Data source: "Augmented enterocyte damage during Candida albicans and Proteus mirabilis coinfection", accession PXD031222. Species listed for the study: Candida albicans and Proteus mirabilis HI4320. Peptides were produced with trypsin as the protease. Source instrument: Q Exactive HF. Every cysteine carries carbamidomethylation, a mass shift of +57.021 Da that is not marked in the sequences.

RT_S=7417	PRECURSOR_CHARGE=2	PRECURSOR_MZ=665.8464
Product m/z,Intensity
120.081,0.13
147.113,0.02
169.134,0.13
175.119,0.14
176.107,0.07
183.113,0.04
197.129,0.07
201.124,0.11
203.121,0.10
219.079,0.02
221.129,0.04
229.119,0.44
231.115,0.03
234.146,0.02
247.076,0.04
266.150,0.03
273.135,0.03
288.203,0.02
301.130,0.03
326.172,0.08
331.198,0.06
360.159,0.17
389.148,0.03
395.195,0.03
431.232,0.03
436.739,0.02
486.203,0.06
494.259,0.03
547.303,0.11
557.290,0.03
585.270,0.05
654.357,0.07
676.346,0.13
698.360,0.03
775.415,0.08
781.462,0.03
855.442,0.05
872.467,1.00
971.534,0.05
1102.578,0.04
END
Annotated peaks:
y1 175.119
y2 288.203
y4 547.303
y5 676.346
y6 775.415
y7 872.467
y7 2+ 436.739
y8 971.534
y9 1102.578
b2 229.119
b3 360.159
y7-NH3 855.442
a2 201.124
internal-VP-CO 169.134
internal-VP 197.129
internal-MV-CO 203.121
internal-DM-CO 219.079
internal-MV 231.115
internal-DM 247.076
internal-PVE 326.172
internal-VEC 389.148
internal-PVEC 486.203
internal-PVECV 585.270
internal-PVECVI 698.360
Interpretation: LDMVPVECVIR (confident, 99%)
Formula: C57H99N15O17S2 | Precursor error: -0.2 ppm | Matched intensity: 81% | Backbone bonds with an ion: 8 of 10 | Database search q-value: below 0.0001 | Species: Proteus mirabilis | Measured neutral mass: 1329.678 Da | Order not shown by the fragments: L1-D2, C8-V9